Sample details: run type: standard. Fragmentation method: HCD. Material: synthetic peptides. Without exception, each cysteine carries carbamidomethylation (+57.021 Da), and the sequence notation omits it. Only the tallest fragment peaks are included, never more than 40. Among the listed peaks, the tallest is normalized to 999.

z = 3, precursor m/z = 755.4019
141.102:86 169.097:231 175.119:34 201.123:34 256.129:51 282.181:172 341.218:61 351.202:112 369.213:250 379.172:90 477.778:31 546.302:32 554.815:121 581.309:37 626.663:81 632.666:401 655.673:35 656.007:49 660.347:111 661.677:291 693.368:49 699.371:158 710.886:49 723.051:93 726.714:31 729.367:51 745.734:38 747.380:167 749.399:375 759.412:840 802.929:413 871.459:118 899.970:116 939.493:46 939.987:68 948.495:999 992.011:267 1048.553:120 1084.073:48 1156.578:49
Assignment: PALSPGHSPPSGAPGPPAGVRTTR
Estimated confidence: 0.99
Calculated mass: 2263.1822 Da | Mass error: +0.8 ppm | Share of listed intensity explained: 88% | Observed mass: 2263.184 Da | Order taken from the database: P10-A13, P14-G15, P16-T23
Peak assignments: [(948.495, "y20++"), (759.412, "y16++"), (802.929, "y17++"), (749.399, "prec-H2O+++"), (661.677, "y21+++"), (992.011, "y21++"), (369.213, "b4"), (169.097, "b2"), (282.181, "b3"), (747.380, "b8"), (699.371, "y22+++"), (554.815, "y11++"), (1048.553, "y22++"), (871.459, "y18++"), (899.970, "y19++"), (351.202, "b4-H2O"), (660.347, "b7"), (723.051, "y23+++"), (379.172, "SPGH internal"), (141.102, "a2"), (939.987, "y20-NH3++"), (341.218, "a4"), (729.367, "b8-H2O"), (710.886, "y15++"), (1156.578, "b13"), (1084.073, "y23++"), (939.493, "y20-H2O++"), (175.119, "y1"), (201.123, "LS internal"), (546.302, "y11-NH3++"), (477.778, "y9++")]